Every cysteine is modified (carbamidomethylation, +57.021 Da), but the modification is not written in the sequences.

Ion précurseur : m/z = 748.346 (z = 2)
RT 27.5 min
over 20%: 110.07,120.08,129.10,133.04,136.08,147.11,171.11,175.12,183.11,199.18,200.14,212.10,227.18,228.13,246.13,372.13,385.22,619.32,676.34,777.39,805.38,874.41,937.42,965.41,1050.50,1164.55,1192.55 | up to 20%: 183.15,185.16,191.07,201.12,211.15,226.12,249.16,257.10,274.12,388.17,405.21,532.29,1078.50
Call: RVEFSGECLNLGD
How sure: 99%
Chemical formula: C62H98N18O23S
Share of listed intensity explained: 41%
Termini: one end was not made by the enzyme
Residues the ladder does not order: R1-E3, G12-D13
Explained peaks: 120.08 -> imm(F), 133.04 -> imm(C(cam)), 191.07 -> y2, 385.22 -> b3, 388.17 -> CLN internal, 532.29 -> b4, 619.32 -> b5, 676.34 -> b6, 777.39 -> a7, 805.38 -> b7, 937.42 -> a8, 965.41 -> b8, 1050.50 -> a9, 1078.50 -> b9, 1164.55 -> a10, 1192.55 -> b10

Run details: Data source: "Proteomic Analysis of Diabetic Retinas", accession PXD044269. Sample organism: Mus musculus. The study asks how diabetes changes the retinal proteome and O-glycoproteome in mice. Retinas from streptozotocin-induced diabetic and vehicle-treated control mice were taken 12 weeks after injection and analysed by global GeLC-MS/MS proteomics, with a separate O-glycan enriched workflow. Sample conditions: strain: C57BL/6J; material: retina; extract: global proteome (no glycan enrichment). Cleaved with trypsin. Acquisition: HCD on LTQ Orbitrap Velos.